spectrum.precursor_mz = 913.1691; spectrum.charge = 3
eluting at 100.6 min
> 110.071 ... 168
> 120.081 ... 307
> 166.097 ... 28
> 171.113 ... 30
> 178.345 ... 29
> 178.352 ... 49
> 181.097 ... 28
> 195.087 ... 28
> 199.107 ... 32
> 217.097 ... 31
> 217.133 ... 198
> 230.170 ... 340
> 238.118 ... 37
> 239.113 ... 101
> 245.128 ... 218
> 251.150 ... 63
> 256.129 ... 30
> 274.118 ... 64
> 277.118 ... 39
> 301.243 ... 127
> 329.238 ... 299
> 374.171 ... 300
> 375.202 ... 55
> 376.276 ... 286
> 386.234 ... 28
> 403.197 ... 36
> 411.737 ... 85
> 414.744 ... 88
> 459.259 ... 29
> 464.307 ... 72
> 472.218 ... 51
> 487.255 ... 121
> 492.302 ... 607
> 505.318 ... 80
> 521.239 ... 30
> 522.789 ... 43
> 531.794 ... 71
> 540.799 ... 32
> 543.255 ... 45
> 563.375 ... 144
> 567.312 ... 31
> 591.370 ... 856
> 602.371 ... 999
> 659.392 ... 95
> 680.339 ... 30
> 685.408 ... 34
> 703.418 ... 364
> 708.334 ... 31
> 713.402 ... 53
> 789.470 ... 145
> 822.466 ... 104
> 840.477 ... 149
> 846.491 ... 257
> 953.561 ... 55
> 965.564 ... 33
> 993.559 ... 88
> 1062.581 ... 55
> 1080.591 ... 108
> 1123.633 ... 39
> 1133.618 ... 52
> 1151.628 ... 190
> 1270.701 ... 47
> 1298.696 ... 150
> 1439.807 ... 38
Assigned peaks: 376.28 (y1), 505.32 (y2), 602.37 (y3), 703.42 (y4), 840.48 (y5), 953.56 (y6), 1439.81 (y10), 329.24 (b1), 492.30 (b2), 591.37 (b3), 789.47 (b5), 846.49 (b6), 993.56 (b7), 1080.59 (b8), 1151.63 (b9), 1298.70 (b10), 685.41 (y4-H2O), 822.47 (y5-H2O), 411.74 (y5-H2O^2), 1062.58 (b8-H2O), 1133.62 (b9-H2O), 301.24 (a1), 464.31 (a2), 563.38 (a3), 965.56 (a7), 1123.63 (a9), 1270.70 (a10), 171.11 (int. PT-CO), 181.10 (int. PT-H2O), 199.11 (int. PT), 217.13 (int. FP-CO), 238.12 (int. PTG-H2O), 239.11 (int. HT), 245.13 (int. FP), 251.15 (int. LH), 256.13 (int. PTG), 277.12 (int. FE), 374.17 (int. PFE), 403.20 (int. PTGF), 487.26 (int. PFEL), 521.24 (int. FPFE), 110.07 (imm(H)), 120.08 (imm(F)), 230.17 (intact tag)
Peptide: (+229.16)-VYVPTGFSAFPFELLHTPEK(+229.16), probability 99%
Modified residues: a TMT 6/10/11-plex tag on the N-terminus and a TMT 6/10/11-plex tag on K20
Chemical formula: C127[13C]8H199N25[15N]2O33
Precursor error: -2.8 ppm
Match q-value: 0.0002
Protein match: Epoxide hydrolase 1 (EPHX1, P07099)
Residues: 392-411
Organism: Homo sapiens
Order not shown by the fragments: P4-T5, P11-L14

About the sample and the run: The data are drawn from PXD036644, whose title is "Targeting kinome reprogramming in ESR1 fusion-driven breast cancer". Species listed for the study: Homo sapiens and Mus musculus. Sample conditions: material: patient-derived xenograft tumor; clinical group: ER-positive breast cancer; fraction: 05. Digest: trypsin. Spectra from LTQ Orbitrap, fragmentation method HCD.